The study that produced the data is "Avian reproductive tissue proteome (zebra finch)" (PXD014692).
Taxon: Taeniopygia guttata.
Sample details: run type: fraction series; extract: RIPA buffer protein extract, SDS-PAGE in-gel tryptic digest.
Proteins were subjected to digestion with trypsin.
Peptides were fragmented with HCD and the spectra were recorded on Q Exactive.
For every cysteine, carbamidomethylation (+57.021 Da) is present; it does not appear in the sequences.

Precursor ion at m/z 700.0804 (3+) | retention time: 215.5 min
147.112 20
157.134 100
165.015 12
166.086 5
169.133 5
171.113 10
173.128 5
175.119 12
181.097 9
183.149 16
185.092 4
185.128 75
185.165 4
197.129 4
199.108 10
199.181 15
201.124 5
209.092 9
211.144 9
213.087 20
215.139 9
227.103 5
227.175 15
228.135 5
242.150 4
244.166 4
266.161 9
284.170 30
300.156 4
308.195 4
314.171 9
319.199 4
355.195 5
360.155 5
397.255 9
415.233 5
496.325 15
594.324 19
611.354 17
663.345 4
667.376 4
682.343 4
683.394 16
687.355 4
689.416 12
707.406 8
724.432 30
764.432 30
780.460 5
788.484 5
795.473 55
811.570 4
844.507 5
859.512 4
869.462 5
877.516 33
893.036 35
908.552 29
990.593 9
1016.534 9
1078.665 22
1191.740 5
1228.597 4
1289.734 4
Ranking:
1. ALEPPLGSAALGLLALDVLHK - very strong
Modifications: none; Formula: C97H164N24O27; Intensity explained: 69%; Backbone bonds with an ion: 13 of 20; Protein match: Glucose-6-phosphatase (G6PC3, A0A674GDD8); Position in protein: 288-308; Protein's organism: Taeniopygia guttata
Ions assigned: 147.112 (y1); 157.134 (a2); 171.113 (LG internal); 183.149 (PL-CO internal); 185.128 (b2); 199.108 (EP-CO internal); 199.181 (LL-CO internal); 209.092 (EP-H2O internal); 211.144 (PL internal); 227.103 (EP internal); 227.175 (LL internal); 242.150 (ALG internal); 266.161 (y2-H2O); 284.170 (y2); 300.156 (ALD internal); 308.195 (PPL internal); 314.171 (b3); 355.195 (PLGS internal); 397.255 (y3); 496.325 (y4); 594.324 (y5-NH3); 611.354 (y5); 707.406 (y6-NH3); 724.432 (y6); 795.473 (y7); 844.507 (y17 2+); 893.036 (y18 2+); 908.552 (y8); 1078.665 (y10); 1191.740 (y11)